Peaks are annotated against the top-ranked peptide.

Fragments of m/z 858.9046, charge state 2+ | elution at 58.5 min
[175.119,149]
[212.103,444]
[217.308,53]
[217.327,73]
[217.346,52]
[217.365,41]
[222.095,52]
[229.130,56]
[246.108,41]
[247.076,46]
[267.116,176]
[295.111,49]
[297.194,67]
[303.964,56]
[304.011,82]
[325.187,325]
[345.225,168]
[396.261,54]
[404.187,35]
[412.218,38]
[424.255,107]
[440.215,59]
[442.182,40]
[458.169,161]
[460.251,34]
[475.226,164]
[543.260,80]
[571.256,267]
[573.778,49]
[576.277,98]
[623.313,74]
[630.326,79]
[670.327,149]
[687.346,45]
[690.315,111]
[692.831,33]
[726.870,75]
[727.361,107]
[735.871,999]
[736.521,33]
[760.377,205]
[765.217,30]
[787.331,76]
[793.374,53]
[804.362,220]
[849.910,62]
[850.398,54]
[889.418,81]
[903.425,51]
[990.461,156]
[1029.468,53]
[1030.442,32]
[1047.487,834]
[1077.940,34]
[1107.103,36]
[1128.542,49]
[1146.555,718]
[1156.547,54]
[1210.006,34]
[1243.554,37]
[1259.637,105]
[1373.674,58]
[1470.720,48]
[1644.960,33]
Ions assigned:
| m/z | ion |
|---|---|
| 175.12 | y1 |
| 212.10 | int PN |
| 229.13 | y2-17 |
| 247.08 | b2 |
| 325.19 | int PNI |
| 345.23 | y3 |
| 424.26 | int PNIV |
| 440.22 | int DPNI |
| 458.17 | b4 |
| 460.25 | y4 |
| 543.26 | a5 |
| 571.26 | b5 |
| 573.78 | y10(2+) |
| 623.31 | y5 |
| 630.33 | y11(2+) |
| 670.33 | b6 |
| 687.35 | y12(2+) |
| 726.87 | y13-18(2+) |
| 727.36 | y13-17(2+) |
| 735.87 | y13(2+) |
| 760.38 | y6 |
| 793.37 | y14(2+) |
| 849.91 | precursor-18(2+) |
| 850.40 | precursor-17(2+) |
| 889.42 | y7 |
| 990.46 | y8 |
| 1029.47 | y9-18 |
| 1030.44 | y9-17 |
| 1047.49 | y9 |
| 1128.54 | y10-18 |
| 1146.56 | y10 |
| 1259.64 | y11 |
| 1373.67 | y12 |
| 1470.72 | y13 |
Plausible peptides: {"MDPNIVGTEHYDVAR": "near certain"}
PTMs: none; Formula: C73H113N21O25S; Calculated mass: 1715.7937 Da; Cleavages seen: 13 of 14; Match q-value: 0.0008; Organism: Danio rerio; Precursor neutral mass: 1715.795 Da; Termini: one end was not made by the enzyme

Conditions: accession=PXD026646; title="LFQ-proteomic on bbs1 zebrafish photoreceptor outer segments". The sample under study is from Danio rerio. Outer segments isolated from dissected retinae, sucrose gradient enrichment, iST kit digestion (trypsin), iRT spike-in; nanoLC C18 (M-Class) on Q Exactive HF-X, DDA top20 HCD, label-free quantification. Experimental condition: material: photoreceptor outer segments (retina); genotype: bbs1 knockout; time: adult, 5 months; extract: sucrose gradient enriched outer segments. The peptides come from proteins digested with trypsin. These are HCD spectra.